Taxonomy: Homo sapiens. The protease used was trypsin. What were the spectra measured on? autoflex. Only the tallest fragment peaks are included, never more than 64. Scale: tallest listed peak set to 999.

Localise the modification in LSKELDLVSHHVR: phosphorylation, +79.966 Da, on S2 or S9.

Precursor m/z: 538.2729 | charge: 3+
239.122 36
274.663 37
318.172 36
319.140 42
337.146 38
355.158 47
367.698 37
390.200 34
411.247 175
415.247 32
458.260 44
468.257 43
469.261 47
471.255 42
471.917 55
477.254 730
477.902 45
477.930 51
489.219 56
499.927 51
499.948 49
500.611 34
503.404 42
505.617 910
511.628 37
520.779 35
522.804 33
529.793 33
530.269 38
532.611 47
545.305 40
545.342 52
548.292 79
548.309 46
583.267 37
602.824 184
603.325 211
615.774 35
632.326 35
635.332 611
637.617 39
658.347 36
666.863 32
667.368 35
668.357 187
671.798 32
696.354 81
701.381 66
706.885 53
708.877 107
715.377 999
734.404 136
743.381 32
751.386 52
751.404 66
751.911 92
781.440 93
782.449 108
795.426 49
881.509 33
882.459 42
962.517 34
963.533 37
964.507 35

y(10)++ at 602.824, y(5) at 635.332 and y(6) at 734.404: consistent with S2, not with S9. The site is S2, and the peptide is written LS[Phospho]KELDLVSHHVR.

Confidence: 99%
Labelled peaks:
mz,ion
318.172,y(5)++
411.247,y(3)
415.247,y(7)-H2O++
505.617,precursor-H3PO4+++
529.793,y(9)-NH3++
532.611,precursor-NH3+++
548.309,y(4)
602.824,y(10)++
603.325,y(10)++ iso1
635.332,y(5)
658.347,y(11)-NH3++
666.863,y(11)++
667.368,y(11)++ iso1
668.357,b(6)-H3PO4
701.381,y(12)-H3PO4++
734.404,y(6)
781.440,b(7)-H3PO4
962.517,y(8)